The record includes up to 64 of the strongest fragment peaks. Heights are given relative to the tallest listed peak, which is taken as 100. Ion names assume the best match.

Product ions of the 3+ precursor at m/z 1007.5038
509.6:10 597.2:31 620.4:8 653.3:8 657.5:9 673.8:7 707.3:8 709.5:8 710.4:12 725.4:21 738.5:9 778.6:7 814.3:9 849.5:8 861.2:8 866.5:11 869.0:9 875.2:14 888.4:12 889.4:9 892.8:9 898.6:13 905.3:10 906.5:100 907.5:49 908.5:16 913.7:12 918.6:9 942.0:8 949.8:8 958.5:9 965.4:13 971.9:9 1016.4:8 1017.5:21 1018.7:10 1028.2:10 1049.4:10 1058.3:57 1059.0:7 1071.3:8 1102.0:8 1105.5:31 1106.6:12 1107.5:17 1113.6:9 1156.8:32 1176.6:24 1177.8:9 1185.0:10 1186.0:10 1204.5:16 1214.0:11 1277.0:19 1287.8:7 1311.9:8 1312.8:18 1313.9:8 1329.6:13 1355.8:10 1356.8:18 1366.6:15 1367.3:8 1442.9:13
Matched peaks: 597.2 [y5+], 710.4 [y6+], 906.5 [y8+], 1105.5 [y10+], 1176.6 [y11+], 653.3 [y12++], 1329.6 [b11+], 1058.3 [b18++], 1277.0 [b22++], 1355.8 [b24++], 1017.5 [y9-NH3+], 1287.8 [y12-H2O+], 849.5 [b14-H2O++], 958.5 [b8+ or b16++], 907.5 [y8+ isotope], 1018.7 [y9-NH3+ isotope], 1177.8 [y11+ isotope]
Assignment: [Acetyl]-SC[Carbamidomethyl]PIDSKKLEEIC[Carbamidomethyl]LEAAQPVLKASEY
Probability: 98%
Modified residues: acetylation on the N-terminus, carbamidomethylation on C2 and carbamidomethylation on C13
Explained intensity: 44%
Cleavages seen: 9 of 25
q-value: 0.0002
Observed mass: 3019.490 Da

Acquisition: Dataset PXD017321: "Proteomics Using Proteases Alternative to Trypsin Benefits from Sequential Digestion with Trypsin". In terms of species, the sample is from Schizosaccharomyces pombe OY26. Conditions of this sample: strain: oy26; material: whole cell lysate; extract: in-gel digest with AspN. Cleaved with Asp-N. Recorded with CID fragmentation (instrument: LTQ Orbitrap Elite). The fragment scans are low resolution (about ±0.5 m/z).